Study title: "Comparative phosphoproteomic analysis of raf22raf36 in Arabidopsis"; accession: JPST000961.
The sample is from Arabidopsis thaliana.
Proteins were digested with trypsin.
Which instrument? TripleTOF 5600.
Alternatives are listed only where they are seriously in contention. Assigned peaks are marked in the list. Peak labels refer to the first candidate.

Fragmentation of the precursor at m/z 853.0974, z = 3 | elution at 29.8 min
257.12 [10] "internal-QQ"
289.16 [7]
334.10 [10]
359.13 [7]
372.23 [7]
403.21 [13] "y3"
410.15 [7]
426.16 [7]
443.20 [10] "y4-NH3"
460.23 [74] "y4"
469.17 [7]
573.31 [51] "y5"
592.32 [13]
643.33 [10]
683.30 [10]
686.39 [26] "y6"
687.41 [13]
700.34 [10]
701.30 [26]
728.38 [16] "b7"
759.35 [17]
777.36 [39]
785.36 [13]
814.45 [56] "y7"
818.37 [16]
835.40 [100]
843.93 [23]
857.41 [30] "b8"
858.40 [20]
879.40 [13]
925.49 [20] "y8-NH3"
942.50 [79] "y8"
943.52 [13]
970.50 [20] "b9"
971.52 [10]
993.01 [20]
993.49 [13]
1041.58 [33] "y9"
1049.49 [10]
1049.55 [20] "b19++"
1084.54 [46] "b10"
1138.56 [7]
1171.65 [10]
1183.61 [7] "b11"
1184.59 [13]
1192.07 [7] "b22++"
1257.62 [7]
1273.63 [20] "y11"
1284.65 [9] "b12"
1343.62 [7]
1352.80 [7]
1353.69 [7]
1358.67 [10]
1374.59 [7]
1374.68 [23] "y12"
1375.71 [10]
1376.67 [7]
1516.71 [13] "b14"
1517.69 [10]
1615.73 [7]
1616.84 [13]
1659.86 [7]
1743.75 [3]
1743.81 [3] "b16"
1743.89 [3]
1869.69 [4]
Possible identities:
1. GRDTLGQEINVTCEVQQLLGNNR, probability 0.99
Explained intensity: 50% | Backbone bonds with an ion: 14 of 22 | Protein: ATP synthase subunit beta, chloroplastic (atpB, P19366) | Residues: 51-73 | Taxon: Arabidopsis thaliana | Precursor neutral mass: 2556.270 Da | Residues whose order the peaks leave open: G1-Q7, C13-E14